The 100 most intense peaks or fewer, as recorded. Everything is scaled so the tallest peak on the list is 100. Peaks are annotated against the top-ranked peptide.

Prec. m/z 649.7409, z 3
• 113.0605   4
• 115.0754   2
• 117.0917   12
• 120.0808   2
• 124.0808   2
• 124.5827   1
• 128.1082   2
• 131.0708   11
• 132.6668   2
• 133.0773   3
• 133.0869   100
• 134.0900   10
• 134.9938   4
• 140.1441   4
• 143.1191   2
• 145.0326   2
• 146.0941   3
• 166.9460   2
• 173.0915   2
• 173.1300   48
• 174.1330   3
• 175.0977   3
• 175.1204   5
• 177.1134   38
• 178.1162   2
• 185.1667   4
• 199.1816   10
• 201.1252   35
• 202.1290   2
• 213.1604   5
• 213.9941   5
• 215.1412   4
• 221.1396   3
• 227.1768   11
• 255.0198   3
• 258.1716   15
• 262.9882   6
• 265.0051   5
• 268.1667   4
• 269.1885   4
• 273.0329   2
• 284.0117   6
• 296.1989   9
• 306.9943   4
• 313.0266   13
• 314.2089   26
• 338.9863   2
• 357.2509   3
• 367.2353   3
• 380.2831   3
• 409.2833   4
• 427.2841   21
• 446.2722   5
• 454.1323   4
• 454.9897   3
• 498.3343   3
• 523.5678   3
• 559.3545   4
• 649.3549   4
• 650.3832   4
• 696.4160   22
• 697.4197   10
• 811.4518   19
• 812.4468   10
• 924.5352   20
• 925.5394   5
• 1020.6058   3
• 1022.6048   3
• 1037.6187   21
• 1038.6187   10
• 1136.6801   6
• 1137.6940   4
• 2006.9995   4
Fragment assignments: 175.1204 [y1 +R], 446.2722 [y4 +SLA], 559.3545 [y5 +L], 696.4160 [y6 +H], 811.4518 [y7 +D], 924.5352 [y8 +L], 1037.6187 [y9 +L], 1136.6801 [y10 +V], 201.1252 [b2 +SL], 314.2089 [b3 +L], 427.2841 [b4 +L], 1020.6058 [y9-NH3], 296.1989 [b3-H2O], 409.2833 [b4-H2O], 173.1300 [a2], 173.0915 [AT internal], 185.1667 [LV-CO internal], 199.1816 [LL-CO internal], 213.1604 [LV internal], 215.1412 [TL internal], 227.1768 [LL internal], 174.1330 [a2 iso1], 202.1290 [b2 iso1], 697.4197 [y6 iso1], 925.5394 [y8 iso1], 1038.6187 [y9 iso1]
Suggested sequence: SLLLVATLVLLDHLSLAR (confidence 99%)
Modifications: none
Theoretical neutral mass: 1946.1928 Da
Error: +4.1 ppm
Share of listed intensity explained: 49%
Residues whose order the peaks leave open: S1-L2, V5-L8, S15-A17

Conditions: The sample was obtained from Homo sapiens. Enzyme: trypsin. The experiment used HCD for fragmentation.